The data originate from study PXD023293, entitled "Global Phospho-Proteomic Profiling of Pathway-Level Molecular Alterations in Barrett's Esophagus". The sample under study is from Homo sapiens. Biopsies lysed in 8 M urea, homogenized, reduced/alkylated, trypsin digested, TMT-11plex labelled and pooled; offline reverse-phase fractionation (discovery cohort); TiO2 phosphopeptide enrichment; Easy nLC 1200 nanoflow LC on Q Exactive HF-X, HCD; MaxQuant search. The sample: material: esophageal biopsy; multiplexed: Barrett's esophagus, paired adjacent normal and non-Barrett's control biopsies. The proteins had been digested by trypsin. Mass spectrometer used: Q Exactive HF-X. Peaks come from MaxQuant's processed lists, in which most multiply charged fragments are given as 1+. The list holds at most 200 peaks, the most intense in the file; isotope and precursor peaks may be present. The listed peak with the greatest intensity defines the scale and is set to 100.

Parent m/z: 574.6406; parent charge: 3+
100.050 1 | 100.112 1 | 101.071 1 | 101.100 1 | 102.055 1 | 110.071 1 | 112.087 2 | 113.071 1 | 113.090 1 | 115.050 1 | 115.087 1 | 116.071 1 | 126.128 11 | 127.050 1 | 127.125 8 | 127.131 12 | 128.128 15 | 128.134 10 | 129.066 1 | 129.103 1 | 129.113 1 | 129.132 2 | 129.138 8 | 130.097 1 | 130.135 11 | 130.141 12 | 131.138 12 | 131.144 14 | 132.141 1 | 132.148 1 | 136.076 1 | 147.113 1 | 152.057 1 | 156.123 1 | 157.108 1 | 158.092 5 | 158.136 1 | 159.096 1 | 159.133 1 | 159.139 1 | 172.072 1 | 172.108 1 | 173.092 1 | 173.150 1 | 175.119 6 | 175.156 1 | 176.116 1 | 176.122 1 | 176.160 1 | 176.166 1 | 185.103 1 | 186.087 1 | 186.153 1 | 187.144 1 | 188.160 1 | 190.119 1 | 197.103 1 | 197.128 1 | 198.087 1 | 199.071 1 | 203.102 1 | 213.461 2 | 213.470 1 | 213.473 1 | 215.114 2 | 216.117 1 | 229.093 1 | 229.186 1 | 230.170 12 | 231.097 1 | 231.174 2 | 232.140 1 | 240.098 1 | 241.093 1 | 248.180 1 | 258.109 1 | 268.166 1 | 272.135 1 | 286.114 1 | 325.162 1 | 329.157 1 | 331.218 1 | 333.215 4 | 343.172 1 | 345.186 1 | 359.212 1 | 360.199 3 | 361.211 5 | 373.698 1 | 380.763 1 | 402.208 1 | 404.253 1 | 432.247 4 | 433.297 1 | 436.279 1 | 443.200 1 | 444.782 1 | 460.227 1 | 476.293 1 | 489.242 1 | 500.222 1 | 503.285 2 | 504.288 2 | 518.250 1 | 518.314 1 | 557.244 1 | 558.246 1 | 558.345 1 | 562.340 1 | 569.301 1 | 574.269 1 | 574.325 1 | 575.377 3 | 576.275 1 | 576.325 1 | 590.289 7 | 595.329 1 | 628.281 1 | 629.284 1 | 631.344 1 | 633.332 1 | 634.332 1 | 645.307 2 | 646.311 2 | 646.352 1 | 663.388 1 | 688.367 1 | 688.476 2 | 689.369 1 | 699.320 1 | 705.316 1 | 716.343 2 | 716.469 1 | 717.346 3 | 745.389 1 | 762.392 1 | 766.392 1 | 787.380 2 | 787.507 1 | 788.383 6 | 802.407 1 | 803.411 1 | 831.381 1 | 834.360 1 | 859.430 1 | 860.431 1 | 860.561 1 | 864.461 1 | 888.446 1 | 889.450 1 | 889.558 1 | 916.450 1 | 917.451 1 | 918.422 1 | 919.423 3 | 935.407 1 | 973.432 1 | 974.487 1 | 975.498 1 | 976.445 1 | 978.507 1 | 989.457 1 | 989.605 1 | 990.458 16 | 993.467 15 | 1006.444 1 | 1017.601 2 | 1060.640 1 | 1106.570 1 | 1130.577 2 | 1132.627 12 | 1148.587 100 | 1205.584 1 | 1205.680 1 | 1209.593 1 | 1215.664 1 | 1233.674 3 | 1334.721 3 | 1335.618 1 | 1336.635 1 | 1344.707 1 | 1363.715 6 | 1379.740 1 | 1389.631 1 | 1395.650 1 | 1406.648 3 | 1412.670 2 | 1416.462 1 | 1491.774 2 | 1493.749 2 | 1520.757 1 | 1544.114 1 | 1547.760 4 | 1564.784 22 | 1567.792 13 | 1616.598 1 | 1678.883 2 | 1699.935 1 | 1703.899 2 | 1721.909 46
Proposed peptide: [TMT6plex]-EK[TMT6plex]ATEDTEQGR
Est. probability: 0.99
Next best: n/a
Modified residues: a TMT 6/10/11-plex tag on the N-terminus and a TMT 6/10/11-plex tag on K2; Bond coverage: 10 of 10; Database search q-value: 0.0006; Precursor neutral mass: 1720.900 Da; Residues whose order the peaks leave open: none
Peak identities: y1 at 175.119, y2 at 232.140, y3 at 360.199, y4 at 489.242, y5 at 590.289, y6 at 705.316, y7 at 834.360, y8 at 935.407, y9 at 1006.444, b1 at 359.212, b2 at 716.469, b3 at 787.507, b4++ at 444.782, b5 at 1017.601, b6 at 1132.627, b7 at 1233.674, y1-H2O at 157.108, y1-NH3 at 158.092, y2-NH3 at 215.114, y3-NH3 at 343.172, b7-H2O at 1215.664, b8-H2O at 1344.707, a1 at 331.218, a2 at 688.476, a5 at 989.605, a7 at 1205.680, precursor at 1721.909, Q immonium at 101.071, E immonium at 102.055, R-NH3 immonium at 112.087, R immonium at 129.113, tag ion at 230.170, reporter at 126.128, reporter at 127.125, reporter at 127.131, reporter at 128.128, reporter at 128.134, reporter at 129.132, reporter at 129.138, reporter at 130.135, reporter at 130.141, reporter at 131.138, reporter at 131.144, R-NH3 immonium 13C at 113.090, reporter 13C at 132.141, reporter 13C at 132.148, y1-NH3 13C at 159.096, y1 13C at 176.122, y2-NH3 13C at 216.117, tag ion 13C at 231.174